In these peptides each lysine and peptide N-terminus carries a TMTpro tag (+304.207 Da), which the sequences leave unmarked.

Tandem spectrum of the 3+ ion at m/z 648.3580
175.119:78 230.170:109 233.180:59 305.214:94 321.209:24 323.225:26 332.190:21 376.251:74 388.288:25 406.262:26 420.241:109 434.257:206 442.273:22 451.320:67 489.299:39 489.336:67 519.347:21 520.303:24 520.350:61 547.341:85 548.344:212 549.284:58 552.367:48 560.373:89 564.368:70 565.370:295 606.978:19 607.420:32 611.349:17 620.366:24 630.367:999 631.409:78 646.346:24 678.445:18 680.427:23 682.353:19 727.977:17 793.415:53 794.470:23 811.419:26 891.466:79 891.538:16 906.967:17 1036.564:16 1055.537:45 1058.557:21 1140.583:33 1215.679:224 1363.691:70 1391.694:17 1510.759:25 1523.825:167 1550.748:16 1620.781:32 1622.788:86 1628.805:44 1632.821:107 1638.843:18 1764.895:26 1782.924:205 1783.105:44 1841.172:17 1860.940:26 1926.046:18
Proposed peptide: DSRFPNQNQTK
Reliability: 0.90
PTMs: only the fixed ones
Bond coverage: 7 of 10
Precursor neutral mass: 1942.052 Da
Peptide ends: one end was not made by the enzyme
Peak identities: 305.214 cleaved tag, 332.190 b3++, 420.241 b1, 451.320 y1, 552.367 y2, 646.346 b3-NH3, 680.427 y3, 793.415 b4-NH3, 794.470 y4, 1036.564 y6, 1391.694 b9, 1523.825 y10

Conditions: Species: Mus musculus. Experimental condition: strain: C57BL/6J; genotype: wild type; mixed in run: ages 6, 15, 24 and 30 months. Cleaved with trypsin. The peptides were measured on Orbitrap Fusion Lumos.